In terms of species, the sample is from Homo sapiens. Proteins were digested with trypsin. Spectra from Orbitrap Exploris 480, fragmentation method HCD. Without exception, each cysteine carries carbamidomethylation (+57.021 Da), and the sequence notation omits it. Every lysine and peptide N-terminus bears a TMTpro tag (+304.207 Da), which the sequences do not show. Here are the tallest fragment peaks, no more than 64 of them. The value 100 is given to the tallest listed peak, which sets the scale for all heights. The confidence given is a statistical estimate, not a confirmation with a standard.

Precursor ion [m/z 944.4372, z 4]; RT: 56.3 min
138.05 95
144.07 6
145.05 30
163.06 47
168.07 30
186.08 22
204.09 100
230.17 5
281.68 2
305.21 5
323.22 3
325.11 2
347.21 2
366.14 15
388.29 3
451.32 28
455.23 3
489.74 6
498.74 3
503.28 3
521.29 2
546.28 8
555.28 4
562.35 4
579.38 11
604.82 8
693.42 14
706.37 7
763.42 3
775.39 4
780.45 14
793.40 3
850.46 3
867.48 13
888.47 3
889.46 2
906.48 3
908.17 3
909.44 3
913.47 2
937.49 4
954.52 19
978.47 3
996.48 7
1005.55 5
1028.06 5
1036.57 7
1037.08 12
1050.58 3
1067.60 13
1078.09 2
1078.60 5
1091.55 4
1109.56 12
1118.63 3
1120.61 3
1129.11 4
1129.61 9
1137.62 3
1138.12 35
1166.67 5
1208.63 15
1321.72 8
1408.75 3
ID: SEN(HexNAc2Hex8)ASLVLSSSNQK (strong)
Mods: an N-glycan of composition HexNAc2Hex8 on N3 | Formula: C139[13C]14H258N22[15N]4O81 | Error: -0.6 ppm | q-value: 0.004 | Organism: Homo sapiens | Measured neutral mass: 3773.720 Da | Order taken from the database: S1-E2, N3-A4
Peaks accounted for:
204.09  ox HexNAc
138.05  ox HexNAc fragment
1138.12  Y1^2
168.07  ox HexNAc-2H2O
451.32  y1
186.08  ox HexNAc-H2O
954.52  y6
366.14  ox HexHexNAc
780.45  y4
693.42  y3
1067.60  y7
867.48  y5
1037.08  Y0^2 isotope
579.38  y2
706.37  b4
1036.57  Y0^2
144.07  ox HexNAc fragment
1005.55  b7
305.21  tag ion
1166.67  y8
562.35  y2-NH3
937.49  y6-NH3
775.39  b5-H2O
793.40  b5
906.48  b6
763.42  y4-NH3
503.28  b2-H2O
850.46  y5-NH3
1050.58  y7-NH3
1118.63  b8
888.47  b6-H2O
281.68  y2-NH3^2
347.21  y3^2
889.46  b6-NH3
521.29  b2